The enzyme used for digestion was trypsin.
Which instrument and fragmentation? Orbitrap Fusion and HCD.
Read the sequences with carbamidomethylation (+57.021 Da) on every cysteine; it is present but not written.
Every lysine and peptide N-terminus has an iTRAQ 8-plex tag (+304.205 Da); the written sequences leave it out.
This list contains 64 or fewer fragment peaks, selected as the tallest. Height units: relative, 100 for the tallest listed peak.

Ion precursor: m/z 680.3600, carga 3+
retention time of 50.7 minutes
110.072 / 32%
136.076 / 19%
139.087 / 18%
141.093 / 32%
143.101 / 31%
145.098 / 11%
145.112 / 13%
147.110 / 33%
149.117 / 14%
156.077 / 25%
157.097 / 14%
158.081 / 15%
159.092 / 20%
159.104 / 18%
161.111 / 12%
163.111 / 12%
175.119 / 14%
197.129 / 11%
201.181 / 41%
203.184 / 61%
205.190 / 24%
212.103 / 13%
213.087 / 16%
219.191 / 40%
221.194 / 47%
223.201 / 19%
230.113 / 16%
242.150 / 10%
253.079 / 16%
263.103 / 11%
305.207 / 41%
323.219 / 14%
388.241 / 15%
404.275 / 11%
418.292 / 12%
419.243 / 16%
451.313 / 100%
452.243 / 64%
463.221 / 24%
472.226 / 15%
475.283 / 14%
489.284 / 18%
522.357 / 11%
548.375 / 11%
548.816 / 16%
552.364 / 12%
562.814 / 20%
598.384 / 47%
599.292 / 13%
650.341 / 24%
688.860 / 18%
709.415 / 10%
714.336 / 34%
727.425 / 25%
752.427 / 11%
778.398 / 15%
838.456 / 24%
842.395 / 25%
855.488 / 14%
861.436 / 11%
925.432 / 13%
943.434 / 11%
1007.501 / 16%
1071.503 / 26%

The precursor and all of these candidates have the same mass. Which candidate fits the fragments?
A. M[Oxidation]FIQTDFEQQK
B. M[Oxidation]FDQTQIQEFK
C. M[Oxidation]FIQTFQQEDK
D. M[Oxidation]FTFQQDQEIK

Answer: B (M[Oxidation]FDQTQIQEFK). Number of matched b and y ions: 2 for A, 10 for B, 2 for C and 2 for D.

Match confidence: near certain
What each peak is:
y4-H2O²⁺ 419.243
y1 451.313
b1 452.243
y6²⁺ 548.816
y2 598.384
b3-CH4SO 650.341
y3-H2O 709.415
b3 714.336
y3 727.425
b4-CH4SO 778.398
y4-NH3 838.456
b4 842.395
y4 855.488
b5-H2O 925.432
b5 943.434
b6-CH4SO 1007.501
b6 1071.503